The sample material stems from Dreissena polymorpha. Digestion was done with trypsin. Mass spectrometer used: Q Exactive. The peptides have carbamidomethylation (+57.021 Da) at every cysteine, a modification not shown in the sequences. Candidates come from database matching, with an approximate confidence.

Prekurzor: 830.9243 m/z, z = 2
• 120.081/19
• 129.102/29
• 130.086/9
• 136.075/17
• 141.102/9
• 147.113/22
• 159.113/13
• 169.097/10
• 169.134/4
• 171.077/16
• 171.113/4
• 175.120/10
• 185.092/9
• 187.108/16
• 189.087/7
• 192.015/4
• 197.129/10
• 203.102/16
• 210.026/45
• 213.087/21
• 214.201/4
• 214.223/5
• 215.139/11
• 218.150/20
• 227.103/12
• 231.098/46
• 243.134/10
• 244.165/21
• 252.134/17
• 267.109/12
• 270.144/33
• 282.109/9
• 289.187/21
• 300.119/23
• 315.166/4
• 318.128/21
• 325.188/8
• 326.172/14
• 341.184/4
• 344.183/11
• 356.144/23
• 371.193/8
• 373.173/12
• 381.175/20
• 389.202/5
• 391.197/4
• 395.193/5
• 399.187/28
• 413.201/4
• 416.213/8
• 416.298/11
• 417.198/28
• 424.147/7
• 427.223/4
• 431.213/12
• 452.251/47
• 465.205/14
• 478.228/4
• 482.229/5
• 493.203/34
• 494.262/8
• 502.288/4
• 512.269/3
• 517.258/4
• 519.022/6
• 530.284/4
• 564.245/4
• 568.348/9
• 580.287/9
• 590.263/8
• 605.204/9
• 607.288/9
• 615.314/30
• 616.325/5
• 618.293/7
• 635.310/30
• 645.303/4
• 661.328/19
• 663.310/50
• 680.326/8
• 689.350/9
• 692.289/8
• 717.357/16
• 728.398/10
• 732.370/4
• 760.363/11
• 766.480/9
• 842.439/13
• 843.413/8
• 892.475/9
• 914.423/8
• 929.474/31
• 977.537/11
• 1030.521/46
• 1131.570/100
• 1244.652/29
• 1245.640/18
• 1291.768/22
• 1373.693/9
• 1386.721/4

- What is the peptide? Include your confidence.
  1. VSTEITTSNLYYAAK [99%]

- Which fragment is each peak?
  147.113: y1 | 218.150: y2 | 289.187: y3 | 452.251: y4 | 615.314: y5 | 728.398: y6 | 842.439: y7 | 929.474: y8 | 1030.521: y9 | 1131.570: y10 | 1244.652: y11 | 1373.693: y12 | 187.108: b2 | 417.198: b4 | 530.284: b5 | 129.102: y1-H2O | 130.086: y1-NH3 | 169.097: b2-H2O | 270.144: b3-H2O | 399.187: b4-H2O | 512.269: b5-H2O | 159.113: a2 | 389.202: a4 | 502.288: a5 | 300.119: STE-H2O internal | 315.166: SNL internal | 318.128: STE internal | 326.172: TEI-H2O internal | 344.183: TEI internal | 391.197: NLY internal | 416.213: TSNL internal | 431.213: STEI internal | 478.228: SNLY internal | 136.075: Y immonium

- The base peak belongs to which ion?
  What appears at m/z 1131.570 is y10, namely the last 10 residues (TTSNLYYAAK), charge 1+.

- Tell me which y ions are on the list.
  y1, y2, y3, y4, y5, y6, y7, y8, y9, y10, y11 and y12.

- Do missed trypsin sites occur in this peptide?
  None present.

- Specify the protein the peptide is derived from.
  CYTH domain-containing protein (DPMN_175739, A0A9D4E7V0), residues 213 to 227.